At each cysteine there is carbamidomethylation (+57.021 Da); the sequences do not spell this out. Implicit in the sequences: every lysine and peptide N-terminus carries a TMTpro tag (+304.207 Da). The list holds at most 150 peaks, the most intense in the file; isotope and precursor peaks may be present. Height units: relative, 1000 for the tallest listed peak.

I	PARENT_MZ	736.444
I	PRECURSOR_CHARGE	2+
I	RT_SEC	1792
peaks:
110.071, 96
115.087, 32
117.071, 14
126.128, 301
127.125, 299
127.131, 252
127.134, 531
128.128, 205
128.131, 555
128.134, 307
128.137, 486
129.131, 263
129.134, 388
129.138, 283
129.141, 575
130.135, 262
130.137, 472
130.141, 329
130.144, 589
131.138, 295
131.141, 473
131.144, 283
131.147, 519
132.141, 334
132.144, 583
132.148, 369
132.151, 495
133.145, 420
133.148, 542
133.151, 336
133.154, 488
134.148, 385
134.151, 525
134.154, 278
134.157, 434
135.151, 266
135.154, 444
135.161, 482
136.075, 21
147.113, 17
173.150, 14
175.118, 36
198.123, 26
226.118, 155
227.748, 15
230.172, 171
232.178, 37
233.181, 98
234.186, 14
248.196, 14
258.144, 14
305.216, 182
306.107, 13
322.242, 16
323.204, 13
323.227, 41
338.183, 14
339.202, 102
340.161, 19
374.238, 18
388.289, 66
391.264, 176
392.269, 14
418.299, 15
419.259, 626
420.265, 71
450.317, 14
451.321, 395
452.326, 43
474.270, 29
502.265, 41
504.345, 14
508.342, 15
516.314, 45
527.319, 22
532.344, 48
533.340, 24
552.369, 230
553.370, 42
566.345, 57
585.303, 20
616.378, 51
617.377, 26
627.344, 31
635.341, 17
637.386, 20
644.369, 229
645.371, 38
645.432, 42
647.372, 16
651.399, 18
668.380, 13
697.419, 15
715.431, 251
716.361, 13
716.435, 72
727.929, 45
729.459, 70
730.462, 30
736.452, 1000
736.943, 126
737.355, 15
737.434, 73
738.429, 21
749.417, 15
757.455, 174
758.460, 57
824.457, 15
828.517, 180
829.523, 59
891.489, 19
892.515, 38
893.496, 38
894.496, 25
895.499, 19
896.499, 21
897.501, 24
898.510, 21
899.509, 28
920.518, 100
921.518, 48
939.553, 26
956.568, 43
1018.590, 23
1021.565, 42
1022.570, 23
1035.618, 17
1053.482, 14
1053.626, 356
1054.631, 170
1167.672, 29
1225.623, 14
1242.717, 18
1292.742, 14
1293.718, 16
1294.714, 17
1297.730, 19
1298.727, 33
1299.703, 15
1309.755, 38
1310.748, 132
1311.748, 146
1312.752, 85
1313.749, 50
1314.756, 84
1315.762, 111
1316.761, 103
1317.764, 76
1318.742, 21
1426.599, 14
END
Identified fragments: 419.259 [b(1)], 130.144 [reporter], 132.144 [reporter], 129.141 [reporter], 128.131 [reporter], 133.148 [reporter], 127.134 [reporter], 134.151 [reporter], 131.147 [reporter], 132.151 [reporter], 133.154 [reporter], 128.137 [reporter], 135.161 [reporter], 131.141 [reporter], 130.137 [reporter], 135.154 [reporter], 134.157 [reporter], 133.145 [reporter], 451.321 [y(1)], 129.134 [reporter], 134.148 [reporter], 132.148 [reporter], 1053.626 [y(6)], 133.151 [reporter], 132.141 [reporter], 130.141 [reporter], 128.134 [reporter], 126.128 [reporter], 127.125 [reporter], 131.138 [reporter], 131.144 [reporter], 129.138 [reporter], 134.154 [reporter], 135.151 [reporter], 129.131 [reporter], 130.135 [reporter], 127.131 [reporter], 715.431 [y(3)], 552.369 [y(2)], 644.369 [b(3)], 128.128 [reporter], 305.216 [intact tag], 828.517 [y(4)], 391.264 [a(1)], 757.455 [b(4)], 1054.631 [y(6) 13C], 226.118 [int(PQ)], 339.202 [int(PQL)], 920.518 [b(5)], 716.435 [y(3) 13C], 420.265 [b(1) 13C], 729.459 [a(4)], 829.523 [y(4) 13C], 758.460 [b(4) 13C], 616.378 [a(3)], 921.518 [b(5) 13C], 516.314 [b(2)], 727.929 [p-NH3^2], 452.326 [y(1) 13C], 956.568 [y(5)], 553.370 [y(2) 13C], 1021.565 [b(6)], 502.265 [int(PQLY)], 645.371 [b(3) 13C], 627.344 [b(3)-NH3], 730.462 [a(4) 13C], 617.377 [a(3) 13C], 198.123 [int(PQ-CO)], 939.553 [y(5)-NH3], 1022.570 [b(6) 13C], 527.319 [y(6)^2], 136.075 [Y immonium], 1035.618 [y(6)-H2O], 697.419 [y(3)-H2O], 392.269 [a(1) 13C]
Candidate: NPQLYTK [0.99]
Calculated mass: 1470.8692 Da
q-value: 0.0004
Protein: Mediator of RNA polymerase II transcription subunit 10 (MED10, Q9BTT4)
Precursor neutral mass: 1470.873 Da
Order taken from the database: none

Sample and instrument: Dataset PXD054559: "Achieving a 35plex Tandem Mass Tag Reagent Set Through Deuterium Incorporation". organism=Homo sapiens. Sample conditions: material: cells. Protein digestion was performed with trypsin. Precursors were fragmented using HCD.